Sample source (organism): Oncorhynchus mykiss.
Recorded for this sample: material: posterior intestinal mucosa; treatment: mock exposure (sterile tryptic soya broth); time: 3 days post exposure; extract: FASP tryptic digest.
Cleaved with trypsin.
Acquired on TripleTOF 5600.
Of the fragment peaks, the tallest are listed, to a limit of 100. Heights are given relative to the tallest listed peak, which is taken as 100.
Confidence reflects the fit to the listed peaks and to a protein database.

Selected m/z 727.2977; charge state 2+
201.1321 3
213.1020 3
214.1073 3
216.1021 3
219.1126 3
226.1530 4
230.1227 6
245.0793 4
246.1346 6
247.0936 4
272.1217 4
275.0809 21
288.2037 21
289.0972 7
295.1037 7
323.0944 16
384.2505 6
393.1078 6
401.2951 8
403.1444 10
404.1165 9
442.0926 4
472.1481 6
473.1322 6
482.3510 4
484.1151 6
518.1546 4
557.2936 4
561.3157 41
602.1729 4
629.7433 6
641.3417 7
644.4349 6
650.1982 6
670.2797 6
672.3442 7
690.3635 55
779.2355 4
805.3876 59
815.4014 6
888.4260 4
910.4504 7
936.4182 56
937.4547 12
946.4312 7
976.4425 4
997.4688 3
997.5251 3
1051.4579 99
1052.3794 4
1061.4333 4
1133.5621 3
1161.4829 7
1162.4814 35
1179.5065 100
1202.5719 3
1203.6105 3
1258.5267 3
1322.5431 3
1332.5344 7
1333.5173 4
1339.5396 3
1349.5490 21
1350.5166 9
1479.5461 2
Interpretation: NC[Carbamidomethyl]QDMDEC[Carbamidomethyl]LIR - confident
Molecular formula: C55H92N18O22S3
Calculated monoisotopic mass: 1452.5796 Da
From protein: Fibrillin 1 (FBN1, A0A8K9X9E6)
Position in protein: 575-585
Measured neutral mass: 1452.581 Da
Fragment annotation: 245.08 -> internal DE, 275.08 -> b2, 288.20 -> y2, 289.10 -> internal C[Carbamidomethyl]Q, 401.30 -> y3, 403.14 -> b3, 561.32 -> y4, 670.28 -> y10^2+, 672.34 -> y5-18, 690.36 -> y5, 805.39 -> y6, 936.42 -> y7, 1051.46 -> y8, 1161.48 -> y9-18, 1162.48 -> y9-17, 1179.51 -> y9, 1322.54 -> y10-17, 1339.54 -> y10